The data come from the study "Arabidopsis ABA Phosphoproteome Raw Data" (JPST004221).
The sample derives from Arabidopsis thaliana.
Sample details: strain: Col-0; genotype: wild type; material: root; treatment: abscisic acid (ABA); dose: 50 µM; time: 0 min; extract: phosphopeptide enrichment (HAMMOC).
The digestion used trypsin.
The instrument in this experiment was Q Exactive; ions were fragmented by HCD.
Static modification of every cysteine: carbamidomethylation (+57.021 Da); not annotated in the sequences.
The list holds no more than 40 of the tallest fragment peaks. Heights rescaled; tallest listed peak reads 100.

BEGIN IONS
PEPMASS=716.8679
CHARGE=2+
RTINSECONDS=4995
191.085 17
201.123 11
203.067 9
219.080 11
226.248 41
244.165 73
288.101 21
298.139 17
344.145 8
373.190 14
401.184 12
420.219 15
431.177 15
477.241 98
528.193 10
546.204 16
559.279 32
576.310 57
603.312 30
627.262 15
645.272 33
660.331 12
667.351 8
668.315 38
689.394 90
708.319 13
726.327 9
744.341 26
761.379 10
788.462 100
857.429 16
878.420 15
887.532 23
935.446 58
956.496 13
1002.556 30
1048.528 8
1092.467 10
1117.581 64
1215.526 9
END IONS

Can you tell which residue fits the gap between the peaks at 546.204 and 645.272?
Subtraction gives 99.068, which matches the residue mass of valine (V) (99.068).

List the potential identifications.
1. N(deam)SIDDVVLVGGSTR - 0.99

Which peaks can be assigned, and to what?
201.123 = int SI, 203.067 = b2, 298.139 = b3-H2O, 344.145 = int IDD, 420.219 = y4, 431.177 = b4, 477.241 = y5, 528.193 = b5-H2O, 546.204 = b5, 559.279 = y6-NH3, 576.310 = y6, 627.262 = b6-H2O, 645.272 = b6, 689.394 = y7, 726.327 = b7-H2O, 744.341 = b7, 788.462 = y8, 857.429 = b8, 887.532 = y9, 956.496 = b9, 1002.556 = y10, 1117.581 = y11

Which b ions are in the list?
b2, b4, b5, b6, b7, b8 and b9.